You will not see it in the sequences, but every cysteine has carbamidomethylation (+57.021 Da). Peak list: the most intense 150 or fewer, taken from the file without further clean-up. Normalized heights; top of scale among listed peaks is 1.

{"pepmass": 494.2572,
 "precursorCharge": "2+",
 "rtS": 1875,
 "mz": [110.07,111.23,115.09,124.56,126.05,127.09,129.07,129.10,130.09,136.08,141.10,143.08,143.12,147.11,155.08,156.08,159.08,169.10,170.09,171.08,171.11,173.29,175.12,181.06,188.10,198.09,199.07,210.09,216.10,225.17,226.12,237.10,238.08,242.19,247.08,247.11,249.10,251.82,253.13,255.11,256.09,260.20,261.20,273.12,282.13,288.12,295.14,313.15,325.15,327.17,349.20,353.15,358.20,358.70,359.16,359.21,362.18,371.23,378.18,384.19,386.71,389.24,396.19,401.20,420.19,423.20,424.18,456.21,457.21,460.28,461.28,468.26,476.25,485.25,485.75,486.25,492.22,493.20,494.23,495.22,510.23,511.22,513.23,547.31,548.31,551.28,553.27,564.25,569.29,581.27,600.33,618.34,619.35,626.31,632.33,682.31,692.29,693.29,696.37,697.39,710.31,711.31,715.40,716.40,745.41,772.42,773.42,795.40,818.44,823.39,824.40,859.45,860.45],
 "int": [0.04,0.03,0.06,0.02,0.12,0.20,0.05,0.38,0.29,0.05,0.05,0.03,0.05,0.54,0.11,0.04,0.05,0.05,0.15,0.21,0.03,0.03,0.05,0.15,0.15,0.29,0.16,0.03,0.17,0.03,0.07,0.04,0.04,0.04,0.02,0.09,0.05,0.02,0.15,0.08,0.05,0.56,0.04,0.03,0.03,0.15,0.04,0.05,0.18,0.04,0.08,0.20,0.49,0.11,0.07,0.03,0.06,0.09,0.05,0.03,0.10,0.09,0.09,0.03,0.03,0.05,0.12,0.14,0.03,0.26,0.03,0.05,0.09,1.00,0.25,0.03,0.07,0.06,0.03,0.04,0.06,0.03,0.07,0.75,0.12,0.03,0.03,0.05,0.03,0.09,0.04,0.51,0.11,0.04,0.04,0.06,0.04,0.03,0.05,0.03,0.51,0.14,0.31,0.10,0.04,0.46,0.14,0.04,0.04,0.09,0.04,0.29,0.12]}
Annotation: y1 147.11; y2 260.20; y3 389.24; y4 460.28; y5 547.31; y6 618.34; y7 715.40; y7++ 358.20; y8 772.42; y8++ 386.71; y9 859.45; b2 216.10; b3 273.12; y1-H2O 129.10; y1-NH3 130.09; y2-H2O 242.19; y3-H2O 371.23; y6-H2O 600.33; y7-H2O 697.39; y7-H2O++ 349.20; b2-H2O 198.09; b2-NH3 199.07; b3-H2O 255.11; b3-NH3 256.09; b4-NH3 353.15; b5-H2O 423.20; b5-NH3 424.18; b6-H2O 510.23; b6-NH3 511.22; b7-H2O 581.27; b8-H2O 710.31; b9-H2O 823.39; a2 188.10; parent-H2O++ 485.25; GP-CO internal 127.09; PA-CO internal 141.10; GP internal 155.08; AS internal 159.08; PA internal 169.10; GPA internal 226.12; SAE internal 288.12; SGPA internal 313.15; PASA internal 327.17; ASAE internal 359.16; SAEI internal 401.20; PASAE internal 456.21; PASAEI internal 569.29; y2 isotope 261.20; y7++ isotope 358.70; y7++ 2nd isotope 359.21; PASAE internal isotope 457.21; y4 isotope 461.28; parent-H2O++ isotope 485.75; parent-H2O++ 2nd isotope 486.25; y5 isotope 548.31; y6 isotope 619.35; b8-H2O isotope 711.31; y7 isotope 716.40; y8 isotope 773.42; b9-H2O isotope 824.40; y9 isotope 860.45
Call: QSGPASAEIK, probability 90%; or QSGPASAELK, probability 10%
Modifications: none; Chemical formula: C41H70N12O16; Precursor mass error: -3.5 ppm; Backbone bonds with an ion: 9 of 9; Measured neutral mass: 986.500 Da; Order not fixed by the main ion series: none

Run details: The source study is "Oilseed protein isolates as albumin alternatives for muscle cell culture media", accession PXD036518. Conditions of this sample: organism: Brassica napus; material: rapeseed protein isolate; extract: alkaline extraction, acid precipitation, soluble at pH 7.2, ultrafiltration 3 kDa. Digestion was done with trypsin. MS2 spectra: HCD, acquired on Orbitrap Exploris 480.